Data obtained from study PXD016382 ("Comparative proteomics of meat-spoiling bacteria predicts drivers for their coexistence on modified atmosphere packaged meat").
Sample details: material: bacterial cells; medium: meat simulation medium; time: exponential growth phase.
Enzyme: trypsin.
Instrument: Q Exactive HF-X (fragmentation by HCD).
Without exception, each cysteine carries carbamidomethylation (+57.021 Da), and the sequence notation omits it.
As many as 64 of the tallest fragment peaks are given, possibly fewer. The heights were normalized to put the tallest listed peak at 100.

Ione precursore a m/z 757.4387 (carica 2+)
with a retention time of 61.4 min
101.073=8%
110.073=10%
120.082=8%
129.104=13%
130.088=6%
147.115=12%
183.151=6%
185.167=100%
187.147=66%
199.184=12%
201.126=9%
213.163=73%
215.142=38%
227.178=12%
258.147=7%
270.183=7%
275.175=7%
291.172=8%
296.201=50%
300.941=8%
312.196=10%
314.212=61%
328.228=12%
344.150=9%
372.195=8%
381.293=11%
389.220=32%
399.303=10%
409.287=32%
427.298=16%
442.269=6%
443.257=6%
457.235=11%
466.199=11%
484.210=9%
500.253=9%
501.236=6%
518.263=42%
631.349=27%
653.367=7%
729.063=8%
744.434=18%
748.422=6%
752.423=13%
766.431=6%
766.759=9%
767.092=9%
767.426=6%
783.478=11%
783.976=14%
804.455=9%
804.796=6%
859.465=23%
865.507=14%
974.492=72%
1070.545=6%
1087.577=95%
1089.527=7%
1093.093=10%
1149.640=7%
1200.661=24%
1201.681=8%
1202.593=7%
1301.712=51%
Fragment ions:
y1 +K: 147.115
y2 +Q: 275.175
y3 +N: 389.220
y4 +E: 518.263
y5 +I: 631.349
y6 +L: 744.434
y7 +D: 859.465
y8 +D: 974.492
y9 +L: 1087.577
y10 +I: 1200.661
y11 +T: 1301.712
b2 +LV: 213.163
b3 +T: 314.212
b4 +I: 427.298
y1-H2O: 129.104
y1-NH3: 130.088
y2-NH3: 258.147
y3-NH3: 372.195
y4-H2O: 500.253
y4-NH3: 501.236
y9-NH3: 1070.545
b3-H2O: 296.201
b4-H2O: 409.287
b7-H2O: 752.423
b8-H2O: 865.507
a2: 185.167
a4: 399.303
int. TI-CO: 187.147
int. IL-CO: 199.184
int. VT: 201.126
int. TI: 215.142
int. IL: 227.178
int. TIL: 328.228
int. LDD: 344.150
int. TILD: 443.257
int. ILDD: 457.235
immonium Q: 101.073
Sequence: LVTILDDLIENQK
Estimated probability: 99%
Mods: none | Theoretical neutral mass: 1512.8399 Da | Precursor mass error: +15.1 ppm | Share of listed intensity explained: 82% | Protein: Putative competence-damage inducible protein (cinA, A0AAW9JPA7) | Location: 193-205 | Neutral mass: 1512.863 Da